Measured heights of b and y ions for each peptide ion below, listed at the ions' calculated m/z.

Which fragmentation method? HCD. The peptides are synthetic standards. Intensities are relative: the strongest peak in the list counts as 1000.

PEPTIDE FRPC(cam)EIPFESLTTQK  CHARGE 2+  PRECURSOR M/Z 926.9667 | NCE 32
BEGIN PEAKS
- 147.113 | 240 y1
- 275.171 | 220 y2
- 304.177 | 250 b2
- 376.219 | 390 y3
- 450.723 | 100 b7++
- 477.267 | 350 y4
- 561.260 | 30 b4
- 588.779 | 150 b9++
- 590.351 | 90 y5
- 632.295 | 210 b10++
- 677.383 | 160 y6
- 690.303 | 370 b5
- 739.361 | 120 b12++
- 775.382 | 300 y13++
- 789.885 | 30 b13++
- 803.387 | 1000 b6
- 806.425 | 40 y7
- 900.440 | 60 b7
- 953.494 | 40 y8
- 1047.508 | 220 b8
- 1050.547 | 400 y9
- 1163.631 | 50 y10
- 1176.551 | 480 b9
- 1263.583 | 390 b10
- 1376.667 | 340 b11
- 1477.714 | 190 b12
- 1549.757 | 160 y13
- 1578.762 | 150 b13
- 1706.821 | 120 b14
END PEAKS

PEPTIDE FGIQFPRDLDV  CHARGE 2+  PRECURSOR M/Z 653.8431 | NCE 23
BEGIN PEAKS
- 118.086 | 44 y1
- 205.097 | 132 b2
- 233.113 | 147 y2
- 318.181 | 191 b3
- 446.240 | 338 b4
- 481.248 | 44 b8++
- 495.256 | 118 y8++
- 537.790 | 103 b9++
- 551.798 | 191 y9++
- 580.309 | 29 y10++
- 593.308 | 235 b5
- 595.304 | 471 b10++
- 617.325 | 59 y5
- 690.361 | 29 b6
- 714.378 | 1000 y6
- 861.446 | 897 y7
- 961.489 | 44 b8
- 989.505 | 676 y8
- 1074.573 | 132 b9
- 1102.589 | 59 y9
- 1159.611 | 132 y10
- 1189.600 | 88 b10
END PEAKS

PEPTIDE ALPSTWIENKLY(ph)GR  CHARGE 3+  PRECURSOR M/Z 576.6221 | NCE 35
BEGIN PEAKS
- 175.119 | 460 y1
- 185.128 | 420 b2
- 232.140 | 110 y2
- 475.170 | 560 y3
- 536.763 | 510 y8++
- 588.254 | 700 y4
- 629.803 | 700 y9++
- 680.326 | 1000 y10++
- 716.349 | 470 y5
- 723.842 | 850 y11++
- 772.369 | 650 y12++
- 830.392 | 860 y6
- 959.435 | 850 y7
- 1072.519 | 810 y8
END PEAKS

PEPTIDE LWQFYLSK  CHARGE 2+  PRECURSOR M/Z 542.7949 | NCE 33
BEGIN PEAKS
- 147.113 | 210 y1
- 234.145 | 480 y2
- 300.171 | 490 b2
- 347.229 | 370 y3
- 428.229 | 90 b3
- 486.253 | 50 y7++
- 510.292 | 400 y4
- 575.298 | 30 b4
- 657.361 | 610 y5
- 738.361 | 30 b5
- 785.419 | 1000 y6
- 971.499 | 340 y7
END PEAKS

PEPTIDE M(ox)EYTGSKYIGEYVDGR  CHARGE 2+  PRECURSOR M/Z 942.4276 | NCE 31
BEGIN PEAKS
- 175.119 | 210 y1
- 232.140 | 1000 y2
- 277.085 | 360 b2
- 347.167 | 100 y3
- 440.149 | 320 b3
- 446.236 | 80 y4
- 541.196 | 60 b4
- 600.306 | 70 y10++
- 609.299 | 260 y5
- 672.333 | 90 y12++
- 722.857 | 220 y13++
- 738.342 | 140 y6
- 795.363 | 850 y7
- 804.389 | 360 y14++
- 868.910 | 100 y15++
- 908.447 | 710 y8
- 976.408 | 120 b8
- 1071.510 | 830 y9
- 1199.605 | 350 y10
- 1275.556 | 60 b11
- 1286.638 | 240 y11
- 1343.659 | 560 y12
- 1444.707 | 480 y13
- 1652.715 | 70 b14
END PEAKS

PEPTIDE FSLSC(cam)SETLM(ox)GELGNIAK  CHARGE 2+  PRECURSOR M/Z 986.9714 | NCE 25
BEGIN PEAKS
- 147.113 | 200 y1
- 218.150 | 533 y2
- 235.108 | 200 b2
- 331.234 | 167 y3
- 348.192 | 67 b3
- 435.224 | 333 b4
- 445.277 | 167 y4
- 502.298 | 633 y5
- 595.254 | 67 b5
- 615.382 | 533 y6
- 769.863 | 167 y14++
- 801.446 | 933 y8
- 811.329 | 200 b7
- 813.379 | 533 y15++
- 869.921 | 700 y16++
- 912.377 | 167 b8
- 913.437 | 167 y17++
- 948.482 | 967 y9
- 1025.461 | 167 b9
- 1061.566 | 667 y10
- 1162.614 | 1000 y11
- 1172.496 | 167 b10
- 1291.656 | 400 y12
- 1358.560 | 167 b12
- 1378.688 | 733 y13
- 1471.644 | 167 b13
- 1538.719 | 500 y14
- 1625.751 | 300 y15
- 1755.793 | 67 b16
END PEAKS

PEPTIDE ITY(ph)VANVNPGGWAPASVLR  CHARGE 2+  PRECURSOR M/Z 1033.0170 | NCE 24
BEGIN PEAKS
- 175.119 | 60 y1
- 288.203 | 40 y2
- 387.271 | 30 y3
- 458.169 | 110 b3
- 474.303 | 40 y4
- 545.341 | 10 y5
- 557.237 | 190 b4
- 628.274 | 150 b5
- 642.393 | 420 y6
- 713.430 | 220 y7
- 742.317 | 150 b6
- 841.386 | 440 b7
- 899.510 | 50 y8
- 925.951 | 10 y17++
- 955.428 | 320 b8
- 956.531 | 60 y9
- 1013.553 | 50 y10
- 1110.605 | 1000 y11
- 1224.648 | 830 y12
- 1323.717 | 130 y13
- 1352.604 | 70 b12
- 1423.641 | 120 b13
- 1437.760 | 140 y14
- 1508.797 | 100 y15
- 1607.865 | 40 y16
END PEAKS

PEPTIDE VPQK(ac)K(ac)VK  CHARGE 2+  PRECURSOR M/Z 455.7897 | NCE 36
BEGIN PEAKS
- 147.113 | 150 y1
- 197.128 | 40 b2
- 246.181 | 50 y2
- 357.729 | 20 y5++
- 406.255 | 1000 y6++
- 416.287 | 150 y3
- 495.293 | 20 b4
- 586.392 | 350 y4
- 665.398 | 110 b5
- 714.451 | 320 y5
- 811.504 | 220 y6
END PEAKS

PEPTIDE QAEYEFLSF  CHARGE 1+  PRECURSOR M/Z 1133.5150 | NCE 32
BEGIN PEAKS
- 166.086 | 70 y1
- 200.103 | 450 b2
- 253.118 | 180 y2
- 329.146 | 1000 b3
- 492.209 | 260 b4
- 621.251 | 360 b5
- 768.320 | 270 b6
- 881.404 | 50 b7
END PEAKS

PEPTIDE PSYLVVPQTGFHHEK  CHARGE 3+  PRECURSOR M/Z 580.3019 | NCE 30
BEGIN PEAKS
- 147.113 | 200 y1
- 185.092 | 280 b2
- 276.155 | 80 y2
- 348.155 | 250 b3
- 377.685 | 30 y6++
- 413.214 | 120 y3
- 428.209 | 60 y7++
- 461.239 | 410 b4
- 540.765 | 1000 y9++
- 550.273 | 100 y4
- 560.308 | 390 b5
- 590.299 | 170 y10++
- 639.833 | 30 y11++
- 659.376 | 350 b6
- 696.375 | 70 y12++
- 697.342 | 110 y5
- 754.363 | 170 y6
- 777.907 | 40 y13++
- 821.423 | 40 y14++
- 855.411 | 320 y7
- 983.469 | 60 y8
- 1080.522 | 660 y9
- 1179.591 | 90 y10
END PEAKS

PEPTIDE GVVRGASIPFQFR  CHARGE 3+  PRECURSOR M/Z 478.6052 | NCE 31
BEGIN PEAKS
- 157.097 | 20 b2
- 175.119 | 70 y1
- 322.187 | 50 y2
- 347.687 | 800 y5++
- 412.267 | 30 b4
- 450.246 | 280 y3
- 540.325 | 40 b6
- 597.314 | 460 y4
- 627.357 | 650 b7
- 639.359 | 50 y11++
- 694.367 | 1000 y5
- 740.441 | 370 b8
END PEAKS

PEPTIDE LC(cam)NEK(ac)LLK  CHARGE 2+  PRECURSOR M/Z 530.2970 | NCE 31
BEGIN PEAKS
- 147.113 | 200 y1
- 260.197 | 120 y2
- 274.122 | 260 b2
- 373.281 | 100 y3
- 473.755 | 290 y7++
- 517.208 | 30 b4
- 543.386 | 140 y4
- 672.429 | 160 y5
- 687.313 | 100 b5
- 786.472 | 1000 y6
- 800.397 | 60 b6
- 946.503 | 650 y7
END PEAKS

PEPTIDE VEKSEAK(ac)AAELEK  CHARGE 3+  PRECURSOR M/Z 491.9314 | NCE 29
BEGIN PEAKS
- 147.113 | 120 y1
- 276.155 | 90 y2
- 330.682 | 30 y6++
- 357.213 | 60 b3
- 389.239 | 140 y3
- 407.719 | 60 b7++
- 415.735 | 160 y7++
- 444.245 | 30 b4
- 451.253 | 30 y8++
- 518.282 | 180 y4
- 573.288 | 160 b5
- 589.319 | 520 y5
- 644.325 | 210 b6
- 660.356 | 1000 y6
- 687.859 | 30 y12++
- 814.430 | 110 b7
- 830.462 | 130 y7
- 885.468 | 50 b8
- 901.499 | 20 y8
END PEAKS